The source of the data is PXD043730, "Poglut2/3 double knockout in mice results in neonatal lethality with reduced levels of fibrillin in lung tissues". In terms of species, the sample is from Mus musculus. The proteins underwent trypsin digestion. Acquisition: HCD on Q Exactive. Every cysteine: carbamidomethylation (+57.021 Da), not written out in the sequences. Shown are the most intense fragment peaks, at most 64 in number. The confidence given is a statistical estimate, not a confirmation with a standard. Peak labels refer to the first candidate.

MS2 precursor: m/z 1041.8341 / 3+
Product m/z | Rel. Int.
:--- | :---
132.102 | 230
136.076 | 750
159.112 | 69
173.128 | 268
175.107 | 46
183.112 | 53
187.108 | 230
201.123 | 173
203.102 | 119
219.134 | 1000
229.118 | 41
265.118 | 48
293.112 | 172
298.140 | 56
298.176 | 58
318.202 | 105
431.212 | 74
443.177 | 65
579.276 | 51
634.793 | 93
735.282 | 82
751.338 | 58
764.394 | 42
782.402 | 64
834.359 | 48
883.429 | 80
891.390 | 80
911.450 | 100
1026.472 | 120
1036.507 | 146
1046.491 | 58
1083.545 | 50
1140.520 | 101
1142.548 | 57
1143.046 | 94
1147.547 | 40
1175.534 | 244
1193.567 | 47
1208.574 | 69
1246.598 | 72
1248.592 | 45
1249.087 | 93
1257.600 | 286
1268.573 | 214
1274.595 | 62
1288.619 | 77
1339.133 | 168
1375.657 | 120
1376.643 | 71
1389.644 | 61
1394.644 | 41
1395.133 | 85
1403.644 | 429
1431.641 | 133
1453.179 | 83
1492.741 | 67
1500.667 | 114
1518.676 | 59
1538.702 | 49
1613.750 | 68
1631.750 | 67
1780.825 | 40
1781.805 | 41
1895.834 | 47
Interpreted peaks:
y1	132.10
Y immonium	136.08
int(VS-CO)	159.11
a2	175.11
int(VS)	187.11
y2-H2O	201.12
b2	203.10
y2	219.13
int(ID)	229.12
int(EY-CO)	265.12
int(EY)	293.11
b3-H2O	298.18
y3	318.20
b4	431.21
int(PDTE)	443.18
b11 2+	634.79
int(PDTEYE)	735.28
b13-NH3 2+	751.34
b7-H2O	764.39
b7	782.40
b8	911.45
b9	1026.47
b18 2+	1036.51
b10	1140.52
b20 2+	1142.55
b20 2+ isotope	1143.05
y10	1208.57
b22-H2O 2+	1248.59
b22-NH3 2+	1249.09
b22 2+	1257.60
b11	1268.57
b23 2+	1339.13
b24-H2O 2+	1394.64
b24-NH3 2+	1395.13
b24 2+	1403.64
b12	1431.64
b25 2+	1453.18
y13	1492.74
b13-H2O	1500.67
b13	1518.68
b14-H2O	1613.75
b14	1631.75
Peptide call: TTIDLTHEDNQYSIGNLRPDTEYEVSL - confident
Modified residues: none; Monoisotopic mass: 3122.4680 Da; Precursor mass error: +4.0 ppm; Share of listed intensity explained: 78%; Source protein: Tenascin (Tnc, Q80YX1); Residues: 847-873; Protein's organism: Mus musculus; Precursor neutral mass: 3122.480 Da; Specificity: one end was not made by the enzyme; Residues whose order the peaks leave open: I3-D4, L5-H7, G15-L17, P19-D20, T21-E22